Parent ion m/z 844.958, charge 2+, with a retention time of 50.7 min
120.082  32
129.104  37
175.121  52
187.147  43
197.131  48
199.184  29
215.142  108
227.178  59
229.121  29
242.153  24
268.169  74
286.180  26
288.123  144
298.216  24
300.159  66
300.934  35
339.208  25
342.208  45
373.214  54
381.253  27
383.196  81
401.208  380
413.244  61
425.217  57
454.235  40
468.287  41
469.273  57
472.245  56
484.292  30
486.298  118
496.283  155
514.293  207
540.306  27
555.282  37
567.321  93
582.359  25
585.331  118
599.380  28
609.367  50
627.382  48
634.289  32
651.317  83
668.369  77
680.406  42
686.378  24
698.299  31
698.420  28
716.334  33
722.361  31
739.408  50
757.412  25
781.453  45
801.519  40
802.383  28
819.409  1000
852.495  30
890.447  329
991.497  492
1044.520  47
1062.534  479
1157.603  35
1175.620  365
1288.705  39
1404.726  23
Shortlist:
* LTADILATAPAPESYR - 0.99
Modifications: none
Formula: C75H121N19O25
Monoisotopic mass: 1687.8781 Da
Explained intensity: 83%
Backbone bonds with an ion: 12 of 15
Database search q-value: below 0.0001
Protein match: GTPase Obg (obgE, A0AB35G1U7)
Residues: 330-345
Organism: Leuconostoc gelidum
Neutral mass: 1687.901 Da
Assigned peaks: y1 (175.121), y3 (425.217), y5 (651.317), y6 (722.361), y7 (819.409), y8 (890.447), y9 (991.497), y10 (1062.534), y11 (1175.620), y12 (1288.705), b2 (215.142), b3 (286.180), b4 (401.208), b5 (514.293), b6 (627.382), b7 (698.420), y5-17 (634.289), y7-17 (802.383), y10-18 (1044.520), y11-18 (1157.603), b2-18 (197.131), b3-18 (268.169), b4-18 (383.196), b5-18 (496.283), b6-18 (609.367), b7-18 (680.406), b8-18 (781.453), b9-18 (852.495), a2 (187.147), a4 (373.214), a5 (486.298), a6 (599.380), int IL-28 (199.184), int IL (227.178), int DI (229.121), int TAD (288.123), int ILA (298.216), int ADI (300.159), int DIL (342.208), int ADIL (413.244)

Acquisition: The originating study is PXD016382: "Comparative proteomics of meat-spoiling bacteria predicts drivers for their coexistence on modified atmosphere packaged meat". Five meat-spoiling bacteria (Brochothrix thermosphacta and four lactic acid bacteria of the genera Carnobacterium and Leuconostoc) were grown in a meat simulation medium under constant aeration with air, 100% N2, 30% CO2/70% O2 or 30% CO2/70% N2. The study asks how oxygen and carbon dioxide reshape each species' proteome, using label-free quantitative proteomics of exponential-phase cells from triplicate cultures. The sample: material: bacterial cells; medium: meat simulation medium; time: exponential growth phase. Proteolysis was carried out with trypsin. Spectra were acquired by HCD fragmentation; the instrument was Q Exactive HF-X.